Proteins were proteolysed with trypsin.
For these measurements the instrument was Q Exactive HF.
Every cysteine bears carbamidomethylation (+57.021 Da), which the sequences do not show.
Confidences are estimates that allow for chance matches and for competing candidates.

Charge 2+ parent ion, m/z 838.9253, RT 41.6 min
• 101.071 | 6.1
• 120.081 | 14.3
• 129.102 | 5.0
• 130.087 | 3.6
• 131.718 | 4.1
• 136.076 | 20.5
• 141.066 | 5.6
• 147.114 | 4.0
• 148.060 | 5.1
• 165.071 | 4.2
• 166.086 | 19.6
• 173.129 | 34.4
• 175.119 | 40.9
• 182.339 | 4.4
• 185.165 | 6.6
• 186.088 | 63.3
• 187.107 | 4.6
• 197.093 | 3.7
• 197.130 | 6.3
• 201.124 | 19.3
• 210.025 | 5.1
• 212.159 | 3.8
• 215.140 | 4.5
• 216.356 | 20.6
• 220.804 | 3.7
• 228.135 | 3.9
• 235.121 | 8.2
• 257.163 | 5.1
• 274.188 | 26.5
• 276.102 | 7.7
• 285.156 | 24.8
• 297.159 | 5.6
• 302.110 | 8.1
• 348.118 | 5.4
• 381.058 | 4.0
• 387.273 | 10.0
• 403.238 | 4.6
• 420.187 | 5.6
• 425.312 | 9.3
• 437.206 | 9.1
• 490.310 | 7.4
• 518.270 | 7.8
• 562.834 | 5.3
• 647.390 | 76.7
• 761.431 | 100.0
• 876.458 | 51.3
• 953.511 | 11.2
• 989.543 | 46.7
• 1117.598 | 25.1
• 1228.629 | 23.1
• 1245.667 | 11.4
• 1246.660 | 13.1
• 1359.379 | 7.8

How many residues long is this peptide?
14 residues in total.

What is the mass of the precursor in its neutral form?
Neutral mass: 1675.836 Da; formula: (m/z − 1.00728) × 2.

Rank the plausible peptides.
ANVM[Oxidation]QQLDNPYIVR, 99%

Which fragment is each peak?
imm. Q = 101.071, imm. Y = 136.076, y1 = 175.119, b2 = 186.088, a3 = 257.163, y2 = 274.188, int M[Oxidation]Q = 276.102, b3 = 285.156, y3 = 387.273, y5 = 647.390, y6 = 761.431, y7 = 876.458, y8 = 989.543, y9 = 1117.598, y10-NH3 = 1228.629, y10 = 1245.667, y10 M+1 = 1246.660

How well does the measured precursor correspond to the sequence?
Against the calculated m/z of 838.9249, the error is +0.5 ppm.

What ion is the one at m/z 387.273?
The signal at m/z 387.273 is annotated y3: the last 3 residues (IVR), charge 1+.